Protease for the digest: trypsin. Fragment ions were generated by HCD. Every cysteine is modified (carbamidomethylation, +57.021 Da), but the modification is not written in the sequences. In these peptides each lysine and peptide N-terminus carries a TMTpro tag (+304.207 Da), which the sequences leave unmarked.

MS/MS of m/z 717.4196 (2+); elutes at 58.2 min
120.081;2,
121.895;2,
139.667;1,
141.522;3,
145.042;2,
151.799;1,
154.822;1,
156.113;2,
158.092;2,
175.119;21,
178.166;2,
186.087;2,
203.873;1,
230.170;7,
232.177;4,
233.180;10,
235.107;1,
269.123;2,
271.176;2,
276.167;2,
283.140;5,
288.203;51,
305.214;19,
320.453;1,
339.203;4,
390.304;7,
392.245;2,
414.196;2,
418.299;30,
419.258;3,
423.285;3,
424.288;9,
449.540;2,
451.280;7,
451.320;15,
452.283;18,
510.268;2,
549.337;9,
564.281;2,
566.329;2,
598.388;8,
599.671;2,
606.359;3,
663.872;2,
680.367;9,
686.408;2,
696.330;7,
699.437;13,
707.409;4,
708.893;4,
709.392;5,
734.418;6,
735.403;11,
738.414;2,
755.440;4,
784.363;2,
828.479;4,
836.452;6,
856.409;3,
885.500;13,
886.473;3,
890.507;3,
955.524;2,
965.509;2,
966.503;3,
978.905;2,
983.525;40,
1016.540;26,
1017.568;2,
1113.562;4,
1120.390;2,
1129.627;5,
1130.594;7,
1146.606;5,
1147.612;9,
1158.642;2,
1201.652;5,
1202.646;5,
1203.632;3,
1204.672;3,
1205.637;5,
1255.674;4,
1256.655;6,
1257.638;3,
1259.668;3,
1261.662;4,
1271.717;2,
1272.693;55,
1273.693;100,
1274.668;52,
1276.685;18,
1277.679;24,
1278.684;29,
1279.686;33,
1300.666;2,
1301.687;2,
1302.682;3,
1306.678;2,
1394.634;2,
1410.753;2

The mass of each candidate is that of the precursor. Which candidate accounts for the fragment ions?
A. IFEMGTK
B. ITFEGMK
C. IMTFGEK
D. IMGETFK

Answer: D
Number of matched b and y ions: 4 for A, 4 for B, 6 for C and 12 for D.

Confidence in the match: 0.99
Assignments: 451.320 is y1 +K, 598.388 is y2 +F, 699.437 is y3 +T, 828.479 is y4 +E, 885.500 is y5 +G, 1016.540 is y6 +M, 418.299 is b1 +I, 549.337 is b2 +M, 606.359 is b3 +G, 735.403 is b4 +E, 836.452 is b5 +T, 983.525 is b6 +F, 965.509 is b6-H2O, 390.304 is a1, 707.409 is a4, 955.524 is a6, 120.081 is imm F, 305.214 is cleaved tag